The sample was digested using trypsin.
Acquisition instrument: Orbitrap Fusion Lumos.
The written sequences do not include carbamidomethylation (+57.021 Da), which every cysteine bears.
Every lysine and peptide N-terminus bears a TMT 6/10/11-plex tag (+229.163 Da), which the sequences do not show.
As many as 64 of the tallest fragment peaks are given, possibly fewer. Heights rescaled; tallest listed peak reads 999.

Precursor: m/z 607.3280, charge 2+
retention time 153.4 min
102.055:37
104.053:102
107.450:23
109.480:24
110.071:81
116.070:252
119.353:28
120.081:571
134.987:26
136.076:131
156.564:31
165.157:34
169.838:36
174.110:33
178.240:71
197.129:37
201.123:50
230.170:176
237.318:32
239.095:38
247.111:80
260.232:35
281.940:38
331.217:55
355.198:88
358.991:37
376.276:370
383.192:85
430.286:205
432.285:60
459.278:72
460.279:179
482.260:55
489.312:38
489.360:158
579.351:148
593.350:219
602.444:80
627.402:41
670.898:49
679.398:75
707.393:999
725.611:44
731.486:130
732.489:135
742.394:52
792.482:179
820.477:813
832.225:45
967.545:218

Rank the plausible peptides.
TVYNIFMP
Reliability: 99%
Other possibilities: none found

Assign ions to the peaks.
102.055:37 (?)
104.053:102 (immonium M)
107.450:23 (?)
109.480:24 (?)
110.071:81 (?)
116.070:252 (y1)
119.353:28 (?)
120.081:571 (immonium F)
134.987:26 (?)
136.076:131 (immonium Y)
156.564:31 (?)
165.157:34 (?)
169.838:36 (?)
174.110:33 (?)
178.240:71 (?)
197.129:37 (?)
201.123:50 (?)
230.170:176 (intact tag)
237.318:32 (?)
239.095:38 (?)
247.111:80 (y2)
260.232:35 (?)
281.940:38 (?)
331.217:55 (b1)
355.198:88 (?)
358.991:37 (?)
376.276:370 (?)
383.192:85 (?)
430.286:205 (b2)
432.285:60 (?)
459.278:72 (?)
460.279:179 (?)
482.260:55 (?)
489.312:38 (?)
489.360:158 (?)
579.351:148 (?)
593.350:219 (b3)
602.444:80 (?)
627.402:41 (?)
670.898:49 (?)
679.398:75 (a4)
707.393:999 (b4)
725.611:44 (?)
731.486:130 (?)
732.489:135 (?)
742.394:52 (?)
792.482:179 (a5)
820.477:813 (b5)
832.225:45 (?)
967.545:218 (b6)

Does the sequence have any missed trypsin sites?
Missed cleavages: none.

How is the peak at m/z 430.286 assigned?
The peak at m/z 430.286 is the ion b2, which here means the first 2 residues (TV), charge 1+.

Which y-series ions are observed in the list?
y1 and y2.